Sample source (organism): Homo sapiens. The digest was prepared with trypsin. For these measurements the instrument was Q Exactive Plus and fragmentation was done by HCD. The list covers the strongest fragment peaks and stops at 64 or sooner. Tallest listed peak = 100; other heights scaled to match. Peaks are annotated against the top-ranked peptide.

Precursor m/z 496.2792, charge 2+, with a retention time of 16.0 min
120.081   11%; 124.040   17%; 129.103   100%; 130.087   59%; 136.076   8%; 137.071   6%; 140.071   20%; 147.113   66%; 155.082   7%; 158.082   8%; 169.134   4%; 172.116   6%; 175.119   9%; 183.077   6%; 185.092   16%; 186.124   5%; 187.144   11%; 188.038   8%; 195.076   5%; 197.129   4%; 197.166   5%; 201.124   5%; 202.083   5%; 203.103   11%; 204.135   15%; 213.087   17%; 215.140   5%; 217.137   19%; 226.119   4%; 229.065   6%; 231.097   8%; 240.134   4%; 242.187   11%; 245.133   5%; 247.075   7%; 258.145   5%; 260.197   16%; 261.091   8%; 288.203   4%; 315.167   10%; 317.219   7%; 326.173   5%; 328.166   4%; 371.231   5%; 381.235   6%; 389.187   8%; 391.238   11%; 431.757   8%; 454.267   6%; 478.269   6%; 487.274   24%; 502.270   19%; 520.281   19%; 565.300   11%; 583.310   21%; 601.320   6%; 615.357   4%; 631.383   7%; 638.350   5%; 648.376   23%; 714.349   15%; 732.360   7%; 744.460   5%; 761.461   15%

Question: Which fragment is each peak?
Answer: y1 = 147.113 | y2 = 260.197 | y3 = 391.238 | y4 = 520.281 | y5 = 648.376 | y6 = 761.461 | y6(2+) = 381.235 | y7(2+) = 431.757 | b2 = 231.097 | b5 = 601.320 | b6 = 732.360 | y1-H2O = 129.103 | y1-NH3 = 130.087 | y2-H2O = 242.187 | y4-H2O = 502.270 | b2-H2O = 213.087 | b3-H2O = 326.173 | b4-H2O = 454.267 | b5-H2O = 583.310 | b6-H2O = 714.349 | a2 = 203.103 | prec-H2O(2+) = 487.274 | internal TL-CO = 187.144 | internal TL-H2O = 197.129 | internal TL = 215.140 | internal MI-CO = 217.137 | internal KE-H2O = 240.134 | internal MI = 245.133 | internal KE = 258.145 | internal EM = 261.091 | internal LKE = 371.231 | internal KEM = 389.187

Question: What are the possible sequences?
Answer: ETLKEMIK, probability 99%

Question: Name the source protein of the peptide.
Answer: Pyruvate kinase PKM (PKM, P14618), residues 59 to 66.

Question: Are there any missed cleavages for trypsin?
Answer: 1, on the C-terminal side of K4.

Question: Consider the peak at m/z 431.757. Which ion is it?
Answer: m/z 431.757: y7(2+), the last 7 residues (TLKEMIK), charge 2+.